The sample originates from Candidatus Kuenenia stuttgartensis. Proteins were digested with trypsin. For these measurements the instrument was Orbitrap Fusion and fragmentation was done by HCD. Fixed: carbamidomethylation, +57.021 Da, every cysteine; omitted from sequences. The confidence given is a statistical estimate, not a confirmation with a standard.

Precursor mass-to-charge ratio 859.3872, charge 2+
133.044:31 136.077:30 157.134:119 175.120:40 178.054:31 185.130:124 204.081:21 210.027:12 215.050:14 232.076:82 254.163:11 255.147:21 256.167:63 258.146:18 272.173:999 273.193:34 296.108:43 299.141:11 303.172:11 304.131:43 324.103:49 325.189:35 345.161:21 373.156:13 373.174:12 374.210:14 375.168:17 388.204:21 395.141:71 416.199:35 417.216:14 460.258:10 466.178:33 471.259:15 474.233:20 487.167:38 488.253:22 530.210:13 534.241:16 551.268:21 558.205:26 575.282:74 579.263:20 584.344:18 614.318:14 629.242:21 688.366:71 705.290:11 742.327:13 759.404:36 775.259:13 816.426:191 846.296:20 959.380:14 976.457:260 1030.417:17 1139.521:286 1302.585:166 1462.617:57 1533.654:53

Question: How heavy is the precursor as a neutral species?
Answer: That works out to 1716.760 Da: (m/z − 1.00728) × 2.

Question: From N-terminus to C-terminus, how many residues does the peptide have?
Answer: It has 15 residues.

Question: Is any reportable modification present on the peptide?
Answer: The answer is no.

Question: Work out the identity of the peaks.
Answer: 175.12 y1 +R; 272.17 y2 +P; 474.23 y4 +SD; 575.28 y5 +T; 688.37 y6 +L; 759.40 y7 +A; 816.43 y8 +G; 976.46 y9 +C; 1139.52 y10 +Y; 1302.59 y11 +Y; 1462.62 y12 +C; 1533.65 y13 +A; 185.13 b2 +AI; 256.17 b3 +A; 416.20 b4 +C; 579.26 b5 +Y; 742.33 b6 +Y; 959.38 b8 +CG; 1030.42 b9 +A; 254.16 y2-H2O; 255.15 y2-NH3; 157.13 a2; 388.20 a4; 551.27 a5; 204.08 internal AC-CO; 232.08 internal AC; 296.11 internal CY-CO; 324.10 internal CY; 345.16 internal IAC; 395.14 internal ACY; 487.17 internal CYY; 558.21 internal ACYY; 133.04 Imm-C(cam); 136.08 Imm-Y

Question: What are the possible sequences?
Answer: AIACYYCGALTSDPR
Estimated confidence: 99%
Close rivals: none in contention

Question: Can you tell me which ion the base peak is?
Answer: m/z 272.173 represents y2, namely the last 2 residues (PR), charge 1+.

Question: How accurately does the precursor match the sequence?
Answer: Calc. m/z 859.3873, error -0.1 ppm.

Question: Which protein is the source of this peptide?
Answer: Uncharacterized protein (KsCSTR_32730, Q1Q4L1, Kuenenia stuttgartiensis), residues 28 to 42.